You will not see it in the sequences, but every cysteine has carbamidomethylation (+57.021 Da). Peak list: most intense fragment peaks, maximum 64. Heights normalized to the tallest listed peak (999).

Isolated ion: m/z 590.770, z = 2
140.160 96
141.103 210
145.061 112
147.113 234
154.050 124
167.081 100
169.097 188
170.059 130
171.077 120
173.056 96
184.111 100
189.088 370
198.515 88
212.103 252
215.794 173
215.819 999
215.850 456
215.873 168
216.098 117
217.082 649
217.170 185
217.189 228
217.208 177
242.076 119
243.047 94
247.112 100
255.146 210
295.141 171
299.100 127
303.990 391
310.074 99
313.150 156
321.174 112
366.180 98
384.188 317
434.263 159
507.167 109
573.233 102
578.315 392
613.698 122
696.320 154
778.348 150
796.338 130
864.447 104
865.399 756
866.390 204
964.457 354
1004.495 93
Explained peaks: 147.113 -> y1; 321.174 -> y3; 434.263 -> y4; 778.348 -> y7; 865.399 -> y8; 964.457 -> y9; 217.082 -> b2; 189.088 -> a2
Proposed peptides:
  SEVSDNDISSK, high, 99%
Elemental formula: C46H77N13O23
Intensity explained: 27%
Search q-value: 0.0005
From protein: Sodium calcium exchanger 1h (slc8a1a, Q32SG8)
Taxon: Danio rerio

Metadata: Material from Danio rerio was analysed. Recorded for this sample: material: photoreceptor outer segments (retina); genotype: bbs1 knockout; time: adult, 5 months; extract: sucrose gradient enriched outer segments. The protease used was trypsin. Data were collected with HCD fragmentation on Q Exactive HF.